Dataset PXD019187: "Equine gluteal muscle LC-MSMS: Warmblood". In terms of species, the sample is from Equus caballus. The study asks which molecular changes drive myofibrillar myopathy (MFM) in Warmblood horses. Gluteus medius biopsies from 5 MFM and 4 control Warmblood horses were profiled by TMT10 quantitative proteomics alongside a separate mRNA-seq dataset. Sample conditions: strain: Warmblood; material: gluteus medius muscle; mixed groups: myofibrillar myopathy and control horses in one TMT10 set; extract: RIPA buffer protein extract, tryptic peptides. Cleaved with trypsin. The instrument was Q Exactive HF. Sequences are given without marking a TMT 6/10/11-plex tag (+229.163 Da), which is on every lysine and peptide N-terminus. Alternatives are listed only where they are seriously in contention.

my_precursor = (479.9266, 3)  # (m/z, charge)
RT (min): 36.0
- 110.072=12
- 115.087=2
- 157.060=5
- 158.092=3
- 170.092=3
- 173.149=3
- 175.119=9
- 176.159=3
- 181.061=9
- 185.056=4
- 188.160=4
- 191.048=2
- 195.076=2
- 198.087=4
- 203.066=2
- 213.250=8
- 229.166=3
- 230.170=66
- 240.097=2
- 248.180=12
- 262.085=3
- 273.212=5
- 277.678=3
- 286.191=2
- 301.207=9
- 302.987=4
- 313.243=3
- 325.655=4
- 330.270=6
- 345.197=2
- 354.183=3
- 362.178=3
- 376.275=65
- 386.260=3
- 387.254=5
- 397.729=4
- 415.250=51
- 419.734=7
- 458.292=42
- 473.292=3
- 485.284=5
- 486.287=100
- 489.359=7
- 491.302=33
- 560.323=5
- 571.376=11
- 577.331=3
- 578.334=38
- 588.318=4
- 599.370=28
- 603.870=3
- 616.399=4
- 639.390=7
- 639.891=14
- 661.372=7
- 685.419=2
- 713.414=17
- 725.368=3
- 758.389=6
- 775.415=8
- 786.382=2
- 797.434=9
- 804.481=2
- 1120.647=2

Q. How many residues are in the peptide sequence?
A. The peptide is 9 residues long.

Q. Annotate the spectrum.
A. 376.28 y1 +K, 491.30 y2 +D, 578.33 y3 +S, 725.37 y4 +M(ox), 301.21 b1 +A, 415.25 b2 +N, 486.29 b3 +A, 599.37 b4 +I, 713.41 b5 +N, 473.29 y2-H2O, 560.32 y3-H2O, 661.37 y4-CH4SO, 354.18 y4-H2O^2, 775.42 y5-CH4SO, 273.21 a1, 387.25 a2, 458.29 a3, 571.38 a4, 685.42 a5, 185.06 internal SD-H2O, 203.07 internal SD, 262.09 internal NM(ox), 230.17 intact tag

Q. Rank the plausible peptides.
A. ANAINM(ox)SDK (high, 99%)

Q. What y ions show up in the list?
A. y1, y2, y3 and y4.

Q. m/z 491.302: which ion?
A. For m/z 491.302, the assignment is y2: the last 2 residues (DK), charge 1+.

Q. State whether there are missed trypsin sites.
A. None.